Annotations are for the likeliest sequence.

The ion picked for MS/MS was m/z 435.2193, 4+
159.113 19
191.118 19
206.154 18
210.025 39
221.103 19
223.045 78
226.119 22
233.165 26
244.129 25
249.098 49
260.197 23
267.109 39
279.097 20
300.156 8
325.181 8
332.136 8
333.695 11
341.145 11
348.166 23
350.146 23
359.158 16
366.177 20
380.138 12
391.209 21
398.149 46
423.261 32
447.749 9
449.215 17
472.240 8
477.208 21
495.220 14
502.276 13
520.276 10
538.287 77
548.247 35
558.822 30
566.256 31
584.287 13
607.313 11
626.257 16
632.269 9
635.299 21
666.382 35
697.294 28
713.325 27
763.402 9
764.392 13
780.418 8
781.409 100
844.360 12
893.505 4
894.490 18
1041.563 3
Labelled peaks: 260.197 -> y2 +LK | 423.261 -> y3 +Y | 538.287 -> y4 +D | 666.382 -> y5 +K | 333.695 -> y5^2+ | 781.409 -> y6 +N(deam) | 391.209 -> y6^2+ | 894.490 -> y7 +I | 447.749 -> y7^2+ | 1041.563 -> y8 +F | 398.149 -> b3 +MEH | 626.257 -> b5 +VE | 697.294 -> b6 +A | 844.360 -> b7 +F | 520.276 -> y4-18 | 325.181 -> y5-17^2+ | 763.402 -> y6-18 | 380.138 -> b3-18 | 300.156 -> int. VEA | 348.166 -> int. EHV-18 | 359.158 -> int. N(deam)KD | 366.177 -> int. EHV | 472.240 -> int. IN(deam)KD | 495.220 -> int. EHVE
Matches:
1. MEHVEAFIN(deam)KDYLK, 0.99
Chemical formula: C79H120N18O24S | Precursor error: +2.1 ppm | Backbone bonds with an ion: 9 of 13 | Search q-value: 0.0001 | Neutral mass: 1736.848 Da | Order not shown by the fragments: M1-H3, V4-E5, L13-K14

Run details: Sample: Salmo salar. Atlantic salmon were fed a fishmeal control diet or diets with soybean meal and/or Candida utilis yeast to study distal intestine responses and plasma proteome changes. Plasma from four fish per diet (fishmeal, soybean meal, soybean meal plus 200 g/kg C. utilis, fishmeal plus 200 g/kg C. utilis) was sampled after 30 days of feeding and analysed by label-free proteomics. Experimental condition: material: blood plasma. The protease used was trypsin. Instrument | Q Exactive.